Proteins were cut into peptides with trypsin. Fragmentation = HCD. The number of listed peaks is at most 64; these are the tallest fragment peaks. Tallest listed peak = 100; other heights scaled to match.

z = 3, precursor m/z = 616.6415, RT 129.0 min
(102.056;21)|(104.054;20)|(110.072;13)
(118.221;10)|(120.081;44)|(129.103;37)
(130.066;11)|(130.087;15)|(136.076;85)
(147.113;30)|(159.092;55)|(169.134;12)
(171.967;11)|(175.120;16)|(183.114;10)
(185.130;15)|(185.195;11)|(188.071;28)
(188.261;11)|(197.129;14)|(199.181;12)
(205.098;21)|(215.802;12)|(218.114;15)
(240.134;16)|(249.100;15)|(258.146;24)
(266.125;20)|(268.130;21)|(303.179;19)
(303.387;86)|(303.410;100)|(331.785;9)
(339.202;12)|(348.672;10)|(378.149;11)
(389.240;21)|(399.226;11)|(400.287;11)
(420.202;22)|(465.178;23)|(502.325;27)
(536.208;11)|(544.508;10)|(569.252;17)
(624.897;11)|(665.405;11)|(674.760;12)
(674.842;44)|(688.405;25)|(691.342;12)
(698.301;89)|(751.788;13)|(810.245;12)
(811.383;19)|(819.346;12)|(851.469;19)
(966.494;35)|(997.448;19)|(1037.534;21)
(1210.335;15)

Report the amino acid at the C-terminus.
It is lysine (K).

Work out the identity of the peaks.
147.11 y1; 389.24 y3; 502.33 y4; 688.41 y5; 851.47 y6; 966.49 y7; 1037.53 y8; 266.13 b2; 569.25 b5; 698.30 b6; 811.38 b7; 997.45 b9; 129.10 y1-H2O; 130.09 y1-NH3; 258.15 y2-H2O; 249.10 b2-NH3; 420.20 b4-H2O; 185.13 int. LA; 465.18 int. DYW; 102.06 Imm-E; 104.05 Imm-M; 110.07 Imm-H; 136.08 Imm-Y; 159.09 Imm-W

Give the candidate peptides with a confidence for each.
  HQATMELADYWLLEK (0.99)

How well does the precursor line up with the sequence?
Calc. m/z 616.6381, error +5.6 ppm.